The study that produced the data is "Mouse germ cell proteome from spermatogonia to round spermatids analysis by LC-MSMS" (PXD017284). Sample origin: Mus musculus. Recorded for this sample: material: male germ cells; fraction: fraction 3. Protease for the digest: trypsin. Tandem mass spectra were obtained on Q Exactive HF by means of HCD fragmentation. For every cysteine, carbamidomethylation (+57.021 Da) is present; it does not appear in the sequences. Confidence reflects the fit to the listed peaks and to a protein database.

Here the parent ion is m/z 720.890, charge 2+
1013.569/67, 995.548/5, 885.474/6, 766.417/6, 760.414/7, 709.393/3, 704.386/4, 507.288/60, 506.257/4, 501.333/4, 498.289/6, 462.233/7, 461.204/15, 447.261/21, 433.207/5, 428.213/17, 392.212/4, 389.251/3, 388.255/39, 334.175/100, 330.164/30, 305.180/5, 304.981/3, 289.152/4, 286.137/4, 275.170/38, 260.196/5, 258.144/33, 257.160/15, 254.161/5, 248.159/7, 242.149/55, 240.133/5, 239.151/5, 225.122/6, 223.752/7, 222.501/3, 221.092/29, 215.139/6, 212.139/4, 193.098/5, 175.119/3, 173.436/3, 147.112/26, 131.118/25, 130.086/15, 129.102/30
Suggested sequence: LQADPRPGTLSGTK
Estimated probability: 99%
Elemental formula: C61H105N19O21
Monoisotopic mass: 1439.7732 Da
Intensity explained: 44%
Protein: Octanoyl-[acyl-carrier-protein]:protein N-octanoyltransferase LIPT2, mitochondrial (Lipt2, Q9D009)
Residues: 30-43
Species: Mus musculus
Precursor neutral mass: 1439.765 Da
Fragment matches:
1013.569/67 y10, 995.548/5 unknown, 885.474/6 unknown, 766.417/6 unknown, 760.414/7 y8, 709.393/3 unknown, 704.386/4 unknown, 507.288/60 y10++, 506.257/4 unknown, 501.333/4 unknown, 498.289/6 unknown, 462.233/7 unknown, 461.204/15 unknown, 447.261/21 unknown, 433.207/5 unknown, 428.213/17 b4, 392.212/4 y4, 389.251/3 unknown, 388.255/39 unknown, 334.175/100 unknown, 330.164/30 unknown, 305.180/5 y3, 304.981/3 unknown, 289.152/4 unknown, 286.137/4 unknown, 275.170/38 unknown, 260.196/5 unknown, 258.144/33 LSG internal, 257.160/15 unknown, 254.161/5 unknown, 248.159/7 y2, 242.149/55 b2, 240.133/5 LSG-H2O internal, 239.151/5 unknown, 225.122/6 b2-NH3, 223.752/7 unknown, 222.501/3 unknown, 221.092/29 unknown, 215.139/6 unknown, 212.139/4 unknown, 193.098/5 unknown, 175.119/3 unknown, 173.436/3 unknown, 147.112/26 y1, 131.118/25 unknown, 130.086/15 y1-NH3, 129.102/30 y1-H2O